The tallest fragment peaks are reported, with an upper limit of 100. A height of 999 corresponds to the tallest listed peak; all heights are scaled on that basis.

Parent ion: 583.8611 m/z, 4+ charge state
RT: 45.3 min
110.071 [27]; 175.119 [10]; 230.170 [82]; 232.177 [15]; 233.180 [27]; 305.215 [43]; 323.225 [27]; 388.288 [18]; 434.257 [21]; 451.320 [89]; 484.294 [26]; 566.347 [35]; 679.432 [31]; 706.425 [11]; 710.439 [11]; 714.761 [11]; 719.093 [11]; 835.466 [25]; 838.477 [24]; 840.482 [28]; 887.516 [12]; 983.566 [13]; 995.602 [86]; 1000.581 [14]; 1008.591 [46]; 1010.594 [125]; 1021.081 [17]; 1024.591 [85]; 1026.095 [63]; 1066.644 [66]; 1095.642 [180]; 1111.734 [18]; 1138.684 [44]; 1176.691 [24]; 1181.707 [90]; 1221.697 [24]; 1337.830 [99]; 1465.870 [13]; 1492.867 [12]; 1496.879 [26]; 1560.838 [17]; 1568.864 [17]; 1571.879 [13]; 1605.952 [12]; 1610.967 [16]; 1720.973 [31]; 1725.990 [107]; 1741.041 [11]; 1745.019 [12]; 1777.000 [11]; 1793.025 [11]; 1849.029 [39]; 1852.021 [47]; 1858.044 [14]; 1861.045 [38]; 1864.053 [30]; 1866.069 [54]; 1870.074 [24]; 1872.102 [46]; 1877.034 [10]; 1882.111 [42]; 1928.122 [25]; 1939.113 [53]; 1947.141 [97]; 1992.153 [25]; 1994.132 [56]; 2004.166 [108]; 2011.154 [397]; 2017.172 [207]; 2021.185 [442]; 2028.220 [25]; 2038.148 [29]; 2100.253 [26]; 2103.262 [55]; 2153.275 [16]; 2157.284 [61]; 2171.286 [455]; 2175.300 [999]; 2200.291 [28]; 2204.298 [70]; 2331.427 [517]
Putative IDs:
#1 [TMTpro]-EK[TMTpro]EPEK[TMTpro]LDK[TMTpro]	90%
Mods: a TMTpro tag on the N-terminus, a TMTpro tag on K2, a TMTpro tag on K6 and a TMTpro tag on K9
Formula: C80[13C]28H182N16[15N]8O30
Monoisotopic mass: 2331.4156 Da
Fragment matches:
- 305.215: tag ion
- 434.257: b1
- 451.320: y1
- 566.347: y2
- 679.432: y3
- 995.602: b3
- 1111.734: y4
- 1221.697: b5
- 1337.830: y6
- 1882.111: b8

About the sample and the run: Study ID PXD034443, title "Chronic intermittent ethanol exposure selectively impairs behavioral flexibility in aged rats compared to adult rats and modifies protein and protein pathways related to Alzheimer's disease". Sampled organism(s): Rattus norvegicus. The sample: material: hippocampus; time: young adult (8 weeks old at start); tmt mix: ethanol gavage and water gavage rats; fraction: 3. Proteins were subjected to digestion with trypsin. Which instrument? Q Exactive HF.